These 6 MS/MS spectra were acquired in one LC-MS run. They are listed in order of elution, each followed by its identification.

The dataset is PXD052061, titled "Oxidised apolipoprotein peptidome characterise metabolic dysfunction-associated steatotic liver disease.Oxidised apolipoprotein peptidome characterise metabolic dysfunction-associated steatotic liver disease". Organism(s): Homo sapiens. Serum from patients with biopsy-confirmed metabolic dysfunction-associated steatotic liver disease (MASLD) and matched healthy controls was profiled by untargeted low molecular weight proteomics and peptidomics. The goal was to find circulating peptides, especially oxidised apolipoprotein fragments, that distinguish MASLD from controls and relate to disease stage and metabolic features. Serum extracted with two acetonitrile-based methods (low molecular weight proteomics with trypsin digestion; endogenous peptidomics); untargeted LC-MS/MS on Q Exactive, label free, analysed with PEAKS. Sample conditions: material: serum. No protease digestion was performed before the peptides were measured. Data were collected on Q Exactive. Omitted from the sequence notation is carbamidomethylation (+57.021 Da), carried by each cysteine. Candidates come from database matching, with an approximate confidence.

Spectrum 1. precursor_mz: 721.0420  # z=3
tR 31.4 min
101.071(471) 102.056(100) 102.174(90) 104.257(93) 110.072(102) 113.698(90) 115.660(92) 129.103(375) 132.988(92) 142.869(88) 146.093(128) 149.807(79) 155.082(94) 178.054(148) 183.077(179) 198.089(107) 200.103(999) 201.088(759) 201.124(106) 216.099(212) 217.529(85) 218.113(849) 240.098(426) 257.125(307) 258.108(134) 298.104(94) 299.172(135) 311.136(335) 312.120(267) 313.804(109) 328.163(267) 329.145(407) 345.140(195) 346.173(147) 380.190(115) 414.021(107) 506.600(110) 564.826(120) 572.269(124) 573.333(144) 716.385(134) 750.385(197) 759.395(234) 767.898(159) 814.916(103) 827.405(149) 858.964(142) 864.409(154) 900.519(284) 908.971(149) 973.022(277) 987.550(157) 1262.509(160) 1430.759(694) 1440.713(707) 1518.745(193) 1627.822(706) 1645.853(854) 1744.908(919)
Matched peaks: 218.11: y2 +QA; 346.17: y3 +Q; 716.39: b7; 900.52: b9 +AL; 987.55: b10 +S; 1430.76: b14; 759.40: b15(2+) +S; 1645.85: b16 +Q; 1744.91: b17 +V; 200.10: y2-18; 201.09: y2-17; 328.16: y3-18; 329.15: y3-17; 155.08: b2-18; 750.39: b15-18(2+); 1627.82: b16-18; 814.92: b16-17(2+); 198.09: internal SQ-18; 201.12: internal LS; 216.10: internal SQ; 240.10: internal QE-18; 257.13: internal QQ; 258.11: internal QE; 299.17: internal QVA; 345.14: internal QES; 101.07: immonium Q; 102.06: immonium E
Match: ATKTAKDALSSVQESQVAQQA
Posterior probability: 0.90
Modified residues: none

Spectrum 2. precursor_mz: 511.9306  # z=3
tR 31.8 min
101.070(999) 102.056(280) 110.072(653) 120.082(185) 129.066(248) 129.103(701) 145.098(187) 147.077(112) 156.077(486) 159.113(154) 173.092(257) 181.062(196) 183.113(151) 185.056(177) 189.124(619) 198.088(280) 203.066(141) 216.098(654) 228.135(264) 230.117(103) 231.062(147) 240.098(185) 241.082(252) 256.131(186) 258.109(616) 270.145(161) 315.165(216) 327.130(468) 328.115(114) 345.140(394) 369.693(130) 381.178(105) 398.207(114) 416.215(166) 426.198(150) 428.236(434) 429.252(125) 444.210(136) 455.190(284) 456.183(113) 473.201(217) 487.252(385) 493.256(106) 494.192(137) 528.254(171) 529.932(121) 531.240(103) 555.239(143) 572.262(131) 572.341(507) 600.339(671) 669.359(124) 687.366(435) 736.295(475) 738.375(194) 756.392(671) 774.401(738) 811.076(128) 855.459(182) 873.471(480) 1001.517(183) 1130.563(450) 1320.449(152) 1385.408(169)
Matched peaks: 189.12: y2 +VA; 173.09: b2 +TA; 416.22: b4 +KD; 487.25: b5 +A; 600.34: b6 +L; 687.37: b7 +S; 774.40: b8 +S; 873.47: b9 +V; 1130.56: b11 +QE; 398.21: b4-18; 669.36: b7-18; 756.39: b8-18; 855.46: b9-18; 428.24: b9-18(2+); 145.10: a2; 572.34: a6; 315.17: internal AKD; 327.13: internal QES-18; 345.14: internal QES; 444.21: internal SVQE; 473.20: internal QESQ; 101.07: immonium Q; 102.06: immonium E
Match: TAKDALSSVQESQVA
Posterior probability: 0.99
Modified residues: none

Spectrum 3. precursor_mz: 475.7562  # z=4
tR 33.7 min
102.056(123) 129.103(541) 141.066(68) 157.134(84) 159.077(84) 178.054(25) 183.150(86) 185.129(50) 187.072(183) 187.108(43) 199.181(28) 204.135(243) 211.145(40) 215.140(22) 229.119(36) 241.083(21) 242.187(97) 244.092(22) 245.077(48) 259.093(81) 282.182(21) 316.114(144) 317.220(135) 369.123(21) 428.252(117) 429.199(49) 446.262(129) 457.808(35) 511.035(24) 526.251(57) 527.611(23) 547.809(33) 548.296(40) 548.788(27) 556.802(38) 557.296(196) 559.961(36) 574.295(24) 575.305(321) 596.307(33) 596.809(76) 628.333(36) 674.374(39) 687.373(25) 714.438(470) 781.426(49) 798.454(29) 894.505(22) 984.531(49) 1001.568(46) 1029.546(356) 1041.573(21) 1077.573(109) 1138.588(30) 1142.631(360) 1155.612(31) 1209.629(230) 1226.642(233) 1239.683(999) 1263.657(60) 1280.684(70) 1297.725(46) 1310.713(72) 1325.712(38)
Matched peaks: 204.14: y2 +KG; 317.22: y3 +L; 446.26: y4 +E; 575.31: y5 +E; 674.37: y6 +V; 187.07: b2 +AD; 316.11: b3 +E; 429.20: b4 +L; 557.30: b5 +K; 628.33: b6 +A; 984.53: b9 +KID; 556.80: b10(2+) +Q; 1226.64: b11 +N; 1325.71: b12 +V; 187.11: y2-17; 428.25: y4-18; 159.08: a2; 102.06: immonium E
Match: ADELKAKIDQNVEELKG
Posterior probability: 0.99
Modified residues: none

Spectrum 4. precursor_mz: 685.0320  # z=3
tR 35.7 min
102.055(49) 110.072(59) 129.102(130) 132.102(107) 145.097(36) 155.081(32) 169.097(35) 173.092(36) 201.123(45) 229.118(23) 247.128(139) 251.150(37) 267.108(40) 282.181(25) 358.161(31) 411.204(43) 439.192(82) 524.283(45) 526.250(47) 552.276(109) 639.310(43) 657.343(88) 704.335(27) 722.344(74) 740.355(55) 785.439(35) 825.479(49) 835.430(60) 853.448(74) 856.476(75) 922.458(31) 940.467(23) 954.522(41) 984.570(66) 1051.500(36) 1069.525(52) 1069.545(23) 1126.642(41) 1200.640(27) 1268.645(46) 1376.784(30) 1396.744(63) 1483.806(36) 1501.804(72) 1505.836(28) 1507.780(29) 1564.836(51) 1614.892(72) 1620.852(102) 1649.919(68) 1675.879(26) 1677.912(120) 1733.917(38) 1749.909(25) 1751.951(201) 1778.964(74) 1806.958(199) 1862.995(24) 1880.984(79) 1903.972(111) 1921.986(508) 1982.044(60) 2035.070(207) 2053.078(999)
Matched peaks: 132.10: y1 +L; 247.13: y2 +D; 657.34: y6; 785.44: y7 +K; 856.48: y8 +A; 984.57: y9 +K; 1200.64: y11 +SE; 1501.80: y14 +STL; 1614.89: y15 +L; 1751.95: y16 +H; 1880.98: y17 +E; 1982.04: y18 +T; 173.09: b2 +AT; 439.19: b4 +EH; 552.28: b5 +L; 639.31: b6 +S; 740.36: b7 +T; 853.45: b8 +L; 940.47: b9 +S; 1069.53: b10 +E; 1268.65: b12 +KA; 1396.74: b13 +K; 1564.84: b15 +PA; 1677.91: b16 +L; 1806.96: b17 +E; 1921.99: b18 +D; 229.12: y2-18; 358.16: y3-18; 1483.81: y14-18; 1863.00: y17-18; 155.08: b2-18; 722.34: b7-18; 835.43: b8-18; 922.46: b9-18; 1051.50: b10-18; 526.25: b10-18(2+); 1903.97: b18-18; 145.10: a2; 524.28: a5; 1649.92: a16; 1778.96: a17; 2053.08: p; 169.10: internal PA; 201.12: internal LS; 251.15: internal HL; 267.11: internal EH; 282.18: internal PAL; 102.06: immonium E; 110.07: immonium H
Match: ATEHLSTLSEKAKPALEDL
Posterior probability: 0.99
Modified residues: none

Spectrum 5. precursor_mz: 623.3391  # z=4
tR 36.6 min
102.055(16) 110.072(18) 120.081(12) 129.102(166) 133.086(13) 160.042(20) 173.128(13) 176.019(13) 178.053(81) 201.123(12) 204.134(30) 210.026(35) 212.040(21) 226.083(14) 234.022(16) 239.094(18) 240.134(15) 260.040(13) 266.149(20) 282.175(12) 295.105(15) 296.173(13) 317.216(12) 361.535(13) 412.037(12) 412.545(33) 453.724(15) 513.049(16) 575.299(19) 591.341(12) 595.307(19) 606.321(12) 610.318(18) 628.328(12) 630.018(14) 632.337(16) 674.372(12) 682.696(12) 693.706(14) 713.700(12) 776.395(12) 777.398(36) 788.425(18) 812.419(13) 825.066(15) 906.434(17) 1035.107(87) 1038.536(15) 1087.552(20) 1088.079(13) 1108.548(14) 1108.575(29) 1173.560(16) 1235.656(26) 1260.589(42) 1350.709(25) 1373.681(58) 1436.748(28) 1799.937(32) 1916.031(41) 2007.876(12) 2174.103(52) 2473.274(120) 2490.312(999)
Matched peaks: 204.13: y2 +KG; 317.22: y3 +L; 575.30: y5 +EE; 674.37: y6 +V; 788.43: y7 +N; 610.32: y16(3+); 201.12: b2 +SL; 591.34: b5 +RPH; 296.17: b5(2+); 777.40: b7 +AD; 906.43: b8 +E; 453.72: b8(2+); 606.32: b16(3+); 1916.03: b17 +V; 2174.10: b19 +EE; 1087.55: b19(2+); 628.33: y11-17(2+); 1799.94: b16-17; 173.13: a2; 2490.31: p; 102.06: immonium E; 110.07: immonium H
Match: SLRPHADELKAKIDQNVEELKG
Posterior probability: 0.90
Modified residues: none

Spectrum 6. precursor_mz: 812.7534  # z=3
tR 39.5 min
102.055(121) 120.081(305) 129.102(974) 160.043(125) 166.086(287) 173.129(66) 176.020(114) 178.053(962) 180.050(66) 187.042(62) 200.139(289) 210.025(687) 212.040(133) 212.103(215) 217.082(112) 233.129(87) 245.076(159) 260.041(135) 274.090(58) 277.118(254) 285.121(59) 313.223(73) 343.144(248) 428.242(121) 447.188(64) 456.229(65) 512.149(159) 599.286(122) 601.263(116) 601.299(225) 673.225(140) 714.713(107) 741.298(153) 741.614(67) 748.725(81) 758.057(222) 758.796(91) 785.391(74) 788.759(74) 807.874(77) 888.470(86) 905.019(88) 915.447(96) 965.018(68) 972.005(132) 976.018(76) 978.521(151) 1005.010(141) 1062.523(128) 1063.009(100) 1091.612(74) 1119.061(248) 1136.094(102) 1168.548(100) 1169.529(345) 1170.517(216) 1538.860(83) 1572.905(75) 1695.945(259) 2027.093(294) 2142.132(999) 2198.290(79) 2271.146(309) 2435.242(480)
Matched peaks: 166.09: y1 +F; 741.30: y6; 1168.55: y10; 1005.01: y17(2+); 1062.52: y18(2+) +D; 1119.06: y19(2+) +I; 200.14: b2 +AK; 313.22: b3 +I; 428.24: b4 +D; 1695.95: b15; 978.52: b17(2+) +PY; 2027.09: b18 +A; 2142.13: b19 +D; 2271.15: b20 +E; 1136.09: b20(2+); 277.12: y2-18; 888.47: b16-17(2+); 447.19: internal PYAD; 102.06: immonium E; 120.08: immonium F
Match: AKIDQNVEELKGRLTPYADEF
Posterior probability: 0.90
Modified residues: none